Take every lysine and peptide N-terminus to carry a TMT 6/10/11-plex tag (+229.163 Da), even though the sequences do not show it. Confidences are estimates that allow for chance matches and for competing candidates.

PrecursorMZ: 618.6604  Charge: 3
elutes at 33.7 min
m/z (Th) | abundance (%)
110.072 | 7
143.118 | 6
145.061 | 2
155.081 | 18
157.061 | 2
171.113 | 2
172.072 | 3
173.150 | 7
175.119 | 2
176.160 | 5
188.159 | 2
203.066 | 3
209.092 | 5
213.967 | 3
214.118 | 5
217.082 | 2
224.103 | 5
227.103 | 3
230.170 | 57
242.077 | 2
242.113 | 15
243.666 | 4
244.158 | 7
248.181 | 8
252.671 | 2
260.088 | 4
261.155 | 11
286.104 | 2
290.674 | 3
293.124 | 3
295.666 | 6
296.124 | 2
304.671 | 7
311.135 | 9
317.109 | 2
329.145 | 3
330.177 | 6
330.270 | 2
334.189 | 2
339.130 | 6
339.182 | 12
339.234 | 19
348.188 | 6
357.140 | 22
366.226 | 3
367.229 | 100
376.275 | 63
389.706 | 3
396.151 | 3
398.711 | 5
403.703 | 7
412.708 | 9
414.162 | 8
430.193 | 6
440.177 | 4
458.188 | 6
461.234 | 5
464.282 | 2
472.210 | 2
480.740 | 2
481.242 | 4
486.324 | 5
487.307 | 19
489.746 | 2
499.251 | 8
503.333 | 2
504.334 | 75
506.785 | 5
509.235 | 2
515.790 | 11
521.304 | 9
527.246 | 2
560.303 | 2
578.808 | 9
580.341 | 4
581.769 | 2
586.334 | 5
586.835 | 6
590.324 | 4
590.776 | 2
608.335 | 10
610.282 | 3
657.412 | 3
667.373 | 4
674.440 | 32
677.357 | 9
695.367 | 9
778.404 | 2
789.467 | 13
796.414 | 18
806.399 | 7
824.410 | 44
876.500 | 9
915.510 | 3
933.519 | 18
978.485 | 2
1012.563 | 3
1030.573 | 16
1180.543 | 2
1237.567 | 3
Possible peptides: {"HPGSSEPGSDGLQK": "99%"}
Precursor mass error: -4.9 ppm; Share of listed intensity explained: 85%; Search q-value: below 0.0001; Neutral mass: 1852.959 Da; Stretches of unproven order: none
Peak identities:
m/z 367.229: b1
m/z 504.334: y2
m/z 376.275: y1
m/z 230.170: tag ion
m/z 824.410: b6
m/z 674.440: y4
m/z 357.140: internal PGSD
m/z 487.307: y2-NH3
m/z 339.234: a1
m/z 155.081: internal PG
m/z 796.414: a6
m/z 933.519: y7
m/z 1030.573: y8
m/z 242.113: internal PGS
m/z 789.467: y5
m/z 339.182: b5-H2O++
m/z 261.155: b3++
m/z 515.790: y8++
m/z 608.335: b4
m/z 677.357: b5-H2O
m/z 695.367: b5
m/z 876.500: y6
m/z 412.708: b6++
m/z 521.304: b3
m/z 414.162: internal PGSDG
m/z 110.072: immonium H
m/z 304.671: b4++
m/z 403.703: b6-H2O++
m/z 244.158: y2-NH3++
m/z 806.399: b6-H2O
m/z 348.188: b5++
m/z 295.666: b4-H2O++
m/z 143.118: internal GL-CO
m/z 458.188: internal PGSSE
m/z 224.103: internal PGS-H2O
m/z 209.092: internal EP-H2O
m/z 486.324: y2-H2O
m/z 506.785: y8-H2O++
m/z 461.234: b7++
m/z 260.088: internal GSD
m/z 667.373: a5
m/z 590.324: b4-H2O
m/z 580.341: a4
m/z 329.145: internal PGSS
m/z 1237.567: b11
m/z 915.510: y7-H2O
m/z 610.282: b11-H2O++
m/z 227.103: internal EP
m/z 1012.563: y8-H2O
m/z 203.066: internal SD
m/z 657.412: y4-NH3
m/z 252.671: y2++
m/z 527.246: internal PGSDGL
m/z 317.109: internal GSDG
m/z 581.769: b10-H2O++
m/z 145.061: internal GS
m/z 489.746: b8++
m/z 171.113: internal GL
m/z 242.077: internal GSD-H2O
m/z 978.485: b8
m/z 1180.543: b10
m/z 464.282: b2
m/z 217.082: internal SE
m/z 590.776: b10++
m/z 480.740: b8-H2O++

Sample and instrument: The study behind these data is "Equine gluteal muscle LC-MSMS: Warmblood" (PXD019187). The biological source of the sample is Equus caballus. Recorded for this sample: strain: Warmblood; material: gluteus medius muscle; mixed groups: myofibrillar myopathy and control horses in one TMT10 set; extract: RIPA buffer protein extract, tryptic peptides. Peptides were generated by digestion with trypsin. For these measurements the instrument was Q Exactive HF.